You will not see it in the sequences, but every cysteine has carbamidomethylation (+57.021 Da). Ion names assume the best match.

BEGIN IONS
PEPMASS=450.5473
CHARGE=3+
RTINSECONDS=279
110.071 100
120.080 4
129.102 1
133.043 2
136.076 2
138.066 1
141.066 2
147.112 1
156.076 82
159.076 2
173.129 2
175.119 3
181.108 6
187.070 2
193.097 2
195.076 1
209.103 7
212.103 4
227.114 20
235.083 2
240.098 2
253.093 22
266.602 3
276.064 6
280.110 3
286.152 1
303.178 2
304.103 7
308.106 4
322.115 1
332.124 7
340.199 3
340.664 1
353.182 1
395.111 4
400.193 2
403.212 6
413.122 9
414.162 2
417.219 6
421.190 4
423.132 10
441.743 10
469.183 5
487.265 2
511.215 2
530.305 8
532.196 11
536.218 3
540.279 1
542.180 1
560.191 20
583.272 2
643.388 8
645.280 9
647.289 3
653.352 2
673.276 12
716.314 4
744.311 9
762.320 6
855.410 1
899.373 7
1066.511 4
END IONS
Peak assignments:
- 110.071: H immonium
- 159.076: a2
- 175.119: y1
- 187.070: b2
- 403.212: y3
- 414.162: int PNSD
- 511.215: int PPNSD
- 540.279: y4
- 653.352: y5
- 855.410: y7
- 1066.511: y9
Potential peptides: {"GEPPNSDLHPMR": "confident, 99%"}
Calculated mass: 1348.6194 Da
Cleavages seen: 7 of 11
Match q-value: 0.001
Precursor neutral mass: 1348.620 Da
Order not fixed by the main ion series: G1-E2, P4-N5, S6-D7, P10-M11

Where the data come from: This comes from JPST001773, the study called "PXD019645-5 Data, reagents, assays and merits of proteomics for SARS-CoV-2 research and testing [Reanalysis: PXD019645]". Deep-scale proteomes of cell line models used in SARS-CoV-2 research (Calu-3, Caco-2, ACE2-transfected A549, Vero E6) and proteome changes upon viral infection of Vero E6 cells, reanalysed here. Digestion: trypsin. The instrument used was Orbitrap Fusion Lumos.